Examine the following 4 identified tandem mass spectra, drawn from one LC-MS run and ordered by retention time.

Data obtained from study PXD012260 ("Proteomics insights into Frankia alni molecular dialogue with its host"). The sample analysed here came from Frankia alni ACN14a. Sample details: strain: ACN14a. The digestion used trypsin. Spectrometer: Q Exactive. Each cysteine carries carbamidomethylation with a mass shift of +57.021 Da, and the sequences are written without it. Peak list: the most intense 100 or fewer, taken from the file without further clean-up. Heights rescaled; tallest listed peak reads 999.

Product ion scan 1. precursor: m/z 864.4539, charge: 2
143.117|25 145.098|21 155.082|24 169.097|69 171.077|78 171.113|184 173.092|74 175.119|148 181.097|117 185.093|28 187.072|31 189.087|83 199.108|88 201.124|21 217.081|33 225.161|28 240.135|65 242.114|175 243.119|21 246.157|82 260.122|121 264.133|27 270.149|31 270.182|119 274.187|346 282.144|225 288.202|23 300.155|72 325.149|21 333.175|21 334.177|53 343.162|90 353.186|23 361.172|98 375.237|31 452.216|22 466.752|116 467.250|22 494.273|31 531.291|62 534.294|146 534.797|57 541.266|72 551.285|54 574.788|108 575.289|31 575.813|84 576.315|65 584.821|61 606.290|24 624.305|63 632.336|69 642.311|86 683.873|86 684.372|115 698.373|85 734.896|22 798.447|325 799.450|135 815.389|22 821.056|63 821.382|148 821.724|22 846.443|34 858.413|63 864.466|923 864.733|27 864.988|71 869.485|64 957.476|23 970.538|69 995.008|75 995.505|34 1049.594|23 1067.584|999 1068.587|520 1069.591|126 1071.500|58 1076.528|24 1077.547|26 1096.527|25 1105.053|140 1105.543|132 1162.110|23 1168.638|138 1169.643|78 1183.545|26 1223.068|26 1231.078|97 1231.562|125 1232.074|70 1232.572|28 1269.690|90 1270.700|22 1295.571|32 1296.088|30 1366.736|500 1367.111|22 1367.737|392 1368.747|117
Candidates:
#1 TSATPTTPTAPAVVGEAR selected as M+1 0.99
From protein: Aldehyde dehydrogenase (FRAAL3552, Q0RJW5)
Precursor neutral mass: 1726.893 Da (M+1 peak)
What each peak is: 175.12 y1, 246.16 y2, 531.29 y5, 798.45 y8, 869.49 y9, 970.54 y10, 1067.58 y11, 534.29 y11^2, 1168.64 y12, 584.82 y12^2, 1269.69 y13, 1366.74 y14, 683.87 y14^2, 189.09 b2, 260.12 b3, 361.17 b4, 858.41 b9, 684.37 y7-NH3, 575.81 y12-H2O^2, 171.08 b2-H2O, 242.11 b3-H2O, 343.16 b4-H2O, 541.27 b6-H2O, 642.31 b7-H2O, 333.18 a4, 143.12 int(AV-CO), 145.10 int(AT-CO), 155.08 int(AT-H2O), 169.10 int(AP), 171.11 int(AV), 173.09 int(AT), 181.10 int(TP-H2O), 187.07 int(GE), 199.11 int(TP), 240.14 int(APA), 270.18 int(AVV), 282.14 int(TPT-H2O), 300.16 int(TPT), 243.12 b3-H2O isotope, 534.80 y11^2 isotope, 576.32 y12-H2O^2 isotope, 799.45 y8 isotope, 1068.59 y11 isotope, 1069.59 y11 2nd isotope, 1169.64 y12 isotope, 1270.70 y13 isotope, 1367.74 y14 isotope, 1368.75 y14 2nd isotope

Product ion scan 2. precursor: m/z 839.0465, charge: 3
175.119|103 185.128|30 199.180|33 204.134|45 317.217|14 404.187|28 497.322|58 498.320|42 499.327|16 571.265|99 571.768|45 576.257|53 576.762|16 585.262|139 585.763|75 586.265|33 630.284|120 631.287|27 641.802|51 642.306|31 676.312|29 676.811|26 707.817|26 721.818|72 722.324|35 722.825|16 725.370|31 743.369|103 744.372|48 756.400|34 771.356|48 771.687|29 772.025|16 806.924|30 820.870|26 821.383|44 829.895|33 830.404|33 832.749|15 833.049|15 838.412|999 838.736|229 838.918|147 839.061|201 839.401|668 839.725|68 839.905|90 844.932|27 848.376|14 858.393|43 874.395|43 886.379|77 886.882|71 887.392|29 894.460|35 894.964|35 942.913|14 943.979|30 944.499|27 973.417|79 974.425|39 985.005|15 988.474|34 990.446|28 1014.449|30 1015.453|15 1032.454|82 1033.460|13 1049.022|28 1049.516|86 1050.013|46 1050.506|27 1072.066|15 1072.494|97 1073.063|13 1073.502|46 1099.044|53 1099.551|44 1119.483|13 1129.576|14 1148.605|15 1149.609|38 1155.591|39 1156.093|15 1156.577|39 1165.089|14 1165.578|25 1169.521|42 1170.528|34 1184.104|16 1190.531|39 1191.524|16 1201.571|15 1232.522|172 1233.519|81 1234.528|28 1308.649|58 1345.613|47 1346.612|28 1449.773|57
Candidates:
#1 SDTALRDDGTHICVDDLPEGGDR selected as M+1 0.99
From protein: Uncharacterized protein (FRAAL1816, Q0RPR3)
Precursor neutral mass: 2514.118 Da (M+1 peak)
What each peak is: 175.12 y1, 404.19 y4, 630.28 y6, 743.37 y7, 858.39 y8, 973.42 y9, 1072.49 y10, 1232.52 y11, 1345.61 y12, 820.87 y15^2, 874.40 b8, 1032.45 b10, 1169.52 b11, 585.26 b11^2, 641.80 b12^2, 721.82 b13^2, 771.36 b14^2, 886.38 b16^2, 942.91 b17^2, 725.37 y7-H2O, 1014.45 b10-H2O, 576.26 b11-H2O^2, 833.05 precursor-NH3^3, 185.13 int(AL), 576.76 b11-H2O^2 isotope, 585.76 b11^2 isotope, 586.27 b11^2 2nd isotope, 631.29 y6 isotope, 642.31 b12^2 isotope, 722.32 b13^2 isotope, 722.83 b13^2 2nd isotope, 744.37 y7 isotope, 886.88 b16^2 isotope, 887.39 b16^2 2nd isotope, 974.43 y9 isotope, 1015.45 b10-H2O isotope, 1033.46 b10 isotope, 1073.50 y10 isotope, 1170.53 b11 isotope, 1233.52 y11 isotope, 1234.53 y11 2nd isotope, 1346.61 y12 isotope

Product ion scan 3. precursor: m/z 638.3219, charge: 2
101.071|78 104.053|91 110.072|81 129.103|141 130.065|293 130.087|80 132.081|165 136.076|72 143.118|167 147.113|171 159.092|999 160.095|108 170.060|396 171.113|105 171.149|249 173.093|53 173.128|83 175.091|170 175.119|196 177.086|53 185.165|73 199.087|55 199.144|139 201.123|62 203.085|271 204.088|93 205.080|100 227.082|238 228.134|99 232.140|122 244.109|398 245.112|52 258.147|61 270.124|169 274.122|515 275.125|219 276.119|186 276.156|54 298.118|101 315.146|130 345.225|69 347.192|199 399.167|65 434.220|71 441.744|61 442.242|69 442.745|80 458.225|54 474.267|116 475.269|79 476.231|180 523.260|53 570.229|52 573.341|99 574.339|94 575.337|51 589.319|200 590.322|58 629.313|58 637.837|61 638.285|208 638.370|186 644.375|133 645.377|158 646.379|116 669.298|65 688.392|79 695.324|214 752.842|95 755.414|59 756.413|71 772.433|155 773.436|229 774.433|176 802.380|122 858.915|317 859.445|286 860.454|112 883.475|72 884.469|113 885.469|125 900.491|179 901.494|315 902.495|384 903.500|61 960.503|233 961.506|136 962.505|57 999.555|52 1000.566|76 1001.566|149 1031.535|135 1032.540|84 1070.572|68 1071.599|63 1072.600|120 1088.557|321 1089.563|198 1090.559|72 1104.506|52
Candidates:
#1 WGATGNVLEAEK selected as M+1 0.99
From protein: Type I restriction enzyme endonuclease subunit (FRAAL4994, Q0RFV5)
Precursor neutral mass: 1274.629 Da (M+1 peak)
What each peak is: 147.11 y1, 276.16 y2, 347.19 y3, 476.23 y4, 589.32 y5, 688.39 y6, 859.45 y8, 960.50 y9, 1031.54 y10, 1088.56 y11, 244.11 b2, 315.15 b3, 129.10 y1-H2O, 130.09 y1-NH3, 258.15 y2-H2O, 458.23 y4-H2O, 570.23 b6-NH3, 669.30 b7-NH3, 629.31 precursor-NH3^2, 159.09 immonium W, 160.10 immonium W isotope, 245.11 b2 isotope, 590.32 y5 isotope, 860.45 y8 isotope, 961.51 y9 isotope, 962.51 y9 2nd isotope, 1032.54 y10 isotope, 1089.56 y11 isotope, 1090.56 y11 2nd isotope

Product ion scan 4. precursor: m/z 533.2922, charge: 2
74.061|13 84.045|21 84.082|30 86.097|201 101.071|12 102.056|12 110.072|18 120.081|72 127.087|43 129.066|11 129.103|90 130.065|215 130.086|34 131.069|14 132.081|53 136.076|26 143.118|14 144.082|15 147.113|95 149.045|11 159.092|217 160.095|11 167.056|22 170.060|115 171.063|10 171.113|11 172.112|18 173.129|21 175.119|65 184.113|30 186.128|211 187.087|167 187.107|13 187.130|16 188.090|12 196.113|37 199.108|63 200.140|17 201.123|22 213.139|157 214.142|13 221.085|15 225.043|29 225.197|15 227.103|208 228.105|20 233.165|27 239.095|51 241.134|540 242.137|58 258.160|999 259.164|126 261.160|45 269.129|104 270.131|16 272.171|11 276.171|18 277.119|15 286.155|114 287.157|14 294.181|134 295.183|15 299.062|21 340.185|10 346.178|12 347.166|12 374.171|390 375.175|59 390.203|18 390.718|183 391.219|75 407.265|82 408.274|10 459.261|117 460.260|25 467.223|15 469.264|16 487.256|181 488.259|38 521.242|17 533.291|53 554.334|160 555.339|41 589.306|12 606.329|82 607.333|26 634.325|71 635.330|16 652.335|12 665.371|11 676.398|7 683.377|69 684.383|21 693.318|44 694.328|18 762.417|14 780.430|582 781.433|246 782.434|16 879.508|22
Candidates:
#1 WVPEFLFK 0.99
From protein: Cytochrome c oxidase subunit 2 (cyoA, Q0RFI0)
Precursor neutral mass: 1064.570 Da
Peptide ends: one end was not made by the enzyme
What each peak is: 147.11 y1, 294.18 y2, 407.27 y3, 554.33 y4, 683.38 y5, 780.43 y6, 390.72 y6^2, 286.16 b2, 129.10 y1-H2O, 130.09 y1-NH3, 276.17 y2-H2O, 665.37 y5-H2O, 762.42 y6-H2O, 258.16 a2, 533.29 precursor^2, 199.11 int(PE-CO), 227.10 int(PE), 233.17 int(FL-CO), 261.16 int(FL), 277.12 int(EF), 374.17 int(PEF), 390.20 int(EFL), 487.26 int(PEFL), 634.33 int(PEFLF), 84.05 immonium E-H2O, 84.08 immonium K-NH3, 86.10 immonium L/I, 102.06 immonium E, 120.08 immonium F, 159.09 immonium W, 160.10 immonium W isotope, 228.11 int(PE) isotope, 259.16 a2 isotope, 287.16 b2 isotope, 295.18 y2 isotope, 375.18 int(PEF) isotope, 391.22 y6^2 isotope, 488.26 int(PEFL) isotope, 555.34 y4 isotope, 635.33 int(PEFLF) isotope, 684.38 y5 isotope, 781.43 y6 isotope, 782.43 y6 2nd isotope